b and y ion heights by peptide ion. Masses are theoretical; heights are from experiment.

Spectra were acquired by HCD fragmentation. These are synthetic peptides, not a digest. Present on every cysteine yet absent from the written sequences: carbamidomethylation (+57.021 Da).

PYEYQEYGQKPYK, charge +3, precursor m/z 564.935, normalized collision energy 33
(147.113, 46) <y1> / (261.123, 60) <b2> / (310.176, 12) <y2> /
(360.706, 8) <y6++> / (390.166, 68) <b3> / (407.229, 92) <y3> /
(442.237, 26) <y7++> / (506.759, 9) <y8++> / (535.324, 27) <y4> /
(553.229, 32) <b4> / (570.788, 9) <y9++> / (652.320, 24) <y10++> /
(663.382, 9) <y5> / (681.288, 24) <b5> / (716.841, 33) <y11++> /
(720.404, 100) <y6> / (798.372, 38) <y12++> / (810.330, 33) <b6> /
(883.467, 67) <y7> / (1012.510, 34) <y8> / (1140.568, 11) <y9> /
(1303.632, 8) <y10>

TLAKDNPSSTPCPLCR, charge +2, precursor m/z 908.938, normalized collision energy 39
(175.119, 42) <y1> / (215.139, 53) <b2> / (335.150, 11) <y2> /
(529.298, 12) <b5> / (545.286, 32) <y4> / (643.341, 8) <b6> /
(802.370, 76) <y6> / (903.418, 13) <y7> / (990.450, 22) <y8> /
(1077.482, 15) <y9> / (1174.534, 100) <y10> / (1288.577, 26) <y11> /
(1403.604, 27) <y12>

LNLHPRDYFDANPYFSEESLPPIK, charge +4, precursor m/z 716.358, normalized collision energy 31
(147.113, 7) <y1> / (228.134, 5) <b2> / (341.218, 1) <b3> /
(357.250, 7) <y3> / (454.302, 74) <y4> / (478.277, 7) <b4> /
(486.237, 2) <b12+++> / (505.264, 2) <b8++> / (567.386, 4) <y5> /
(578.799, 2) <b9++> / (636.312, 13) <b10++> / (654.419, 10) <y6> /
(671.831, 24) <b11++> / (728.852, 100) <b12++> / (777.378, 12) <b13++> /
(783.461, 13) <y7> / (858.910, 9) <b14++> / (912.504, 7) <y8> /
(932.444, 4) <b15++> / (975.960, 1) <b16++> / (999.536, 16) <y9> /
(1105.003, 1) <b18++> / (1146.604, 14) <y10> / (1271.617, 2) <b10> /
(1342.654, 2) <b11> / (1456.697, 6) <b12>

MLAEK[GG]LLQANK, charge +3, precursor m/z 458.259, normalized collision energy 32
(147.113, 36) <y1> / (245.132, 54) <b2> / (261.156, 52) <y2> /
(287.171, 3) <y5++> / (316.169, 14) <b3> / (332.193, 73) <y3> /
(343.713, 1) <y6++> / (445.212, 7) <b4> / (460.251, 77) <y4> /
(464.782, 21) <y7++> / (529.304, 13) <y8++> / (556.810, 2) <b9++> /
(564.822, 26) <y9++> / (573.336, 100) <y5> / (621.364, 8) <y10++> /
(686.420, 67) <y6> / (800.433, 8) <b6> / (928.557, 17) <y7> /
(1057.600, 11) <y8> / (1128.637, 3) <y9>

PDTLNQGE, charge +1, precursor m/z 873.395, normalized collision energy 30
(213.087, 32) <b2> / (314.135, 100) <b3> / (333.140, 12) <y3> /
(427.219, 25) <b4> / (447.183, 25) <y4> / (541.262, 30) <b5> /
(669.320, 27) <b6>

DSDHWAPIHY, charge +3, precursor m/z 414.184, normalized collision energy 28
(182.081, 20) <y1> / (203.066, 9) <b2> / (265.142, 46) <y4++> /
(319.140, 87) <y2> / (321.119, 2) <b5++> / (405.164, 2) <b7++> /
(432.224, 15) <y3> / (455.152, 11) <b4> / (462.230, 17) <y7++> /
(519.743, 24) <y8++> / (529.277, 100) <y4> / (563.259, 30) <y9++> /
(600.314, 22) <y5> / (641.231, 11) <b5> / (712.269, 10) <b6> /
(786.393, 19) <y6> / (922.405, 2) <b8>